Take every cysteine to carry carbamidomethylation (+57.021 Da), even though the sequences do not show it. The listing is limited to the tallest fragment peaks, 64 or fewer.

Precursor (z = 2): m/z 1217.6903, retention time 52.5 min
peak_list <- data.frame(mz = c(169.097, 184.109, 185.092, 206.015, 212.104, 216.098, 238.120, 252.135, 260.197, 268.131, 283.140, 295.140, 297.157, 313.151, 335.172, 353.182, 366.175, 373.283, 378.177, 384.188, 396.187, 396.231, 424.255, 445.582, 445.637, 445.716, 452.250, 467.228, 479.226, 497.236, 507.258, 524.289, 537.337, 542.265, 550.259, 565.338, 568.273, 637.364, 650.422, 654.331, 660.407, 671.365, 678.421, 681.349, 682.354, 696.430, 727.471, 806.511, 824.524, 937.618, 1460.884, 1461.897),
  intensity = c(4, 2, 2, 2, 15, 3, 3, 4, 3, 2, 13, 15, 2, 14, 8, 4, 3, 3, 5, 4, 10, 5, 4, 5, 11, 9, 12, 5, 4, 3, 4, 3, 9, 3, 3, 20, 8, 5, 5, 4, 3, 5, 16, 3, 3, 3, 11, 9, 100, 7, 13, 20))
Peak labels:
260.197  y2 +IK
373.283  y3 +L
727.471  y7
824.524  y8 +P
1460.884  y14
169.097  b2 +AP
283.140  b3 +N
384.188  b4 +T
806.511  y8-18
366.175  b4-18
467.228  b5-18
568.273  b6-18
184.109  internal PN-28
212.104  internal PN
216.098  internal NT
252.135  internal PPG
295.140  internal PNT-18
313.151  internal PNT
353.182  internal PPGT
452.250  internal PPGTV
565.338  internal PPGTVL
637.364  internal PANLQL
1461.897  y14 iso1
Best candidate: APNTTTIQFPANLQLPPGTVLIK (high)
Modified residues: none | Formula: C112H184N28O32 | Calculated mass: 2433.3631 Da | Precursor mass error: +1.2 ppm | Share of listed intensity explained: 66% | Bond coverage: 8 of 22 | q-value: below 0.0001 | Protein match: Transcription initiation factor TFIID subunit 4B (TAF4B, Q92750) | Position in protein: 98-120 | Species: Homo sapiens | Precursor neutral mass: 2433.366 Da | Order taken from the database: A1-P2, T5-F9, P10-L15, P17-V20, I22-K23

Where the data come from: Material from Homo sapiens was analysed. enzyme=trypsin. Tandem mass spectra were obtained on Q Exactive by means of HCD fragmentation.